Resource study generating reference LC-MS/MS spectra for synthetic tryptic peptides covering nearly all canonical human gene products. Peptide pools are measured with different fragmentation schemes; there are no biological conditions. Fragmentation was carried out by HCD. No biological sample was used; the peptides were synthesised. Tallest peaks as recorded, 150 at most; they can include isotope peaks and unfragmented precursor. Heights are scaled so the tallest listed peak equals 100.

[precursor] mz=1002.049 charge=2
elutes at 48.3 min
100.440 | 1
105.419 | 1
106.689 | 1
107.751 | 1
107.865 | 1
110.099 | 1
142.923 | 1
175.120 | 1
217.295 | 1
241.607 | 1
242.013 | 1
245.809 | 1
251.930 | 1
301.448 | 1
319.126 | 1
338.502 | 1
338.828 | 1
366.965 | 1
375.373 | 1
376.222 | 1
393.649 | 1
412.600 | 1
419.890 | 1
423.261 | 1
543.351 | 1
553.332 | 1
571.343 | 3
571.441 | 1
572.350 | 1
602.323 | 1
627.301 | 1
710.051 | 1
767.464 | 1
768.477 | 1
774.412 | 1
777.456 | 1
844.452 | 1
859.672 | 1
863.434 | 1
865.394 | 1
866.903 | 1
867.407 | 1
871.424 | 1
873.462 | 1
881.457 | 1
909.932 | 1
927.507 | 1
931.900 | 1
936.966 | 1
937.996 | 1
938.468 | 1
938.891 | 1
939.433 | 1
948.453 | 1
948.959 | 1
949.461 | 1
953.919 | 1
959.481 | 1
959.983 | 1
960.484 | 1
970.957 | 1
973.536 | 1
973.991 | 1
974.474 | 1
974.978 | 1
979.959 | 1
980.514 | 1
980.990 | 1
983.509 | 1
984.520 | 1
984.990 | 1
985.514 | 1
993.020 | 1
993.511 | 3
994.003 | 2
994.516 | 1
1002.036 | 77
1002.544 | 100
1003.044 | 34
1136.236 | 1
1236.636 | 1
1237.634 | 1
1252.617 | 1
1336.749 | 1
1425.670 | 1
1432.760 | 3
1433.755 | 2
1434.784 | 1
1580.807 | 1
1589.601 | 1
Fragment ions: 423.26 (y3 +YLK), 1236.64 (y10), 1432.76 (y12 +PV), 881.46 (y15++ +ESI), 938.00 (y16++ +L), 571.34 (b5), 767.46 (b7 +PV), 1580.81 (b14), 553.33 (b5-H2O), 863.43 (b15-H2O++), 543.35 (a5), 572.35 (b5 M+1), 1237.63 (y10 M+1), 1433.76 (y12 M+1)
First choice: KLESIPVPC(cam)QTVLDYLK (90%)
Chemical formula: C91H151N21O27S; Calculated mass: 2002.0809 Da; Observed mass: 2002.083 Da; Stretches of unproven order: E3-I5, P6-V7, P8-D14, Y15-K17